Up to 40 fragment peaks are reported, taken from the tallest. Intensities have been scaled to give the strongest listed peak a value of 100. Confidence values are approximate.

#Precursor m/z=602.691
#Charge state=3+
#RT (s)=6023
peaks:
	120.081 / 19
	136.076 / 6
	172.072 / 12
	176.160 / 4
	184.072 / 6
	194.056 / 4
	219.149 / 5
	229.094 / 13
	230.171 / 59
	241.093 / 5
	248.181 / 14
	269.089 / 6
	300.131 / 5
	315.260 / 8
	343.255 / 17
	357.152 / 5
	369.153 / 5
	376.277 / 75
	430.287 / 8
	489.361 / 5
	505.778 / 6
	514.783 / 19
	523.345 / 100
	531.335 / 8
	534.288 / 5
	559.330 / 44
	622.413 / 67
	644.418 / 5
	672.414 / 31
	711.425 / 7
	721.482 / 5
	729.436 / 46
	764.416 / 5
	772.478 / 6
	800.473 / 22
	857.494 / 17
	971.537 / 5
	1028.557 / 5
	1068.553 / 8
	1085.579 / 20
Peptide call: [+229.1629]-ISELGAGNGGVVFK[+229.1629] [firm, 99%]
Modifications: a TMT 6/10/11-plex tag on the N-terminus and a TMT 6/10/11-plex tag on K14 | Calculated mass: 1805.0453 Da | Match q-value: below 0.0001 | Taxon: Mus musculus | Precursor neutral mass: 1805.051 Da | Order not shown by the fragments: none
Peak assignments: [(376.28, "y1"), (523.35, "y2"), (622.41, "y3"), (721.48, "y4"), (343.26, "b1"), (430.29, "b2"), (559.33, "b3"), (672.41, "b4"), (729.44, "b5"), (800.47, "b6"), (857.49, "b7"), (971.54, "b8"), (1028.56, "b9"), (1085.58, "b10"), (711.43, "b5-H2O"), (1068.55, "b10-NH3"), (315.26, "a1"), (531.34, "a3"), (644.42, "a4"), (772.48, "a6"), (172.07, "internal GN"), (229.09, "internal GNG"), (300.13, "internal GAGN"), (120.08, "Imm-F"), (230.17, "whole tag")]

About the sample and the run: The origin of the sample is Mus musculus. Recorded for this sample: material: spinal cord, Triton X-100 insoluble fraction; extract: 0.5% Triton X-100 insoluble fraction. The protease here was trypsin. Measured on Orbitrap Fusion Lumos.